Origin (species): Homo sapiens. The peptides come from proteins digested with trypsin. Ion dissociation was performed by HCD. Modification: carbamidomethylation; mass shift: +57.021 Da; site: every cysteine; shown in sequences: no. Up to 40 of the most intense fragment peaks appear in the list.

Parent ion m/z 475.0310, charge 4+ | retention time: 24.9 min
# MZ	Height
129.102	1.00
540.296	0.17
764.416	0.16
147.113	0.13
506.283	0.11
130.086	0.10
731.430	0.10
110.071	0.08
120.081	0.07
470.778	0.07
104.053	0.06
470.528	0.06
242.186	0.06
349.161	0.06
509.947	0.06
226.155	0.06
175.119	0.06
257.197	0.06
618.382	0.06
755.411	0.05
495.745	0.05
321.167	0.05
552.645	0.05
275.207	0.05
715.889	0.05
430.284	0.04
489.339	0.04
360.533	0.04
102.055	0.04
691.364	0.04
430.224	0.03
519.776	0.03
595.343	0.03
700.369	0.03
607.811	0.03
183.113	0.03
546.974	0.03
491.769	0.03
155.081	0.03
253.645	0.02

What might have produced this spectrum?
1. LKKPPTDEELKETIKK (prob. 0.99)

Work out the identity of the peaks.
y1 147.113, y2 275.207, y4 489.339, y5 618.382, y7++ 430.284, y12++ 715.889, y13++ 764.416, y13+++ 509.947, y14+++ 552.645, y15+++ 595.343, b2 242.186, b9++ 519.776, b13++ 755.411, y1-H2O 129.102, y1-NH3 130.086, y2-H2O 257.197, prec-H2O++++ 470.528, prec-NH3++++ 470.778, imm(E) 102.055

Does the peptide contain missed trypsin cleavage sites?
Count: 3. Location: after K2, K11 and K15.

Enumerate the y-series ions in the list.
y1, y2, y4, y5, y7, y12, y13, y14 and y15.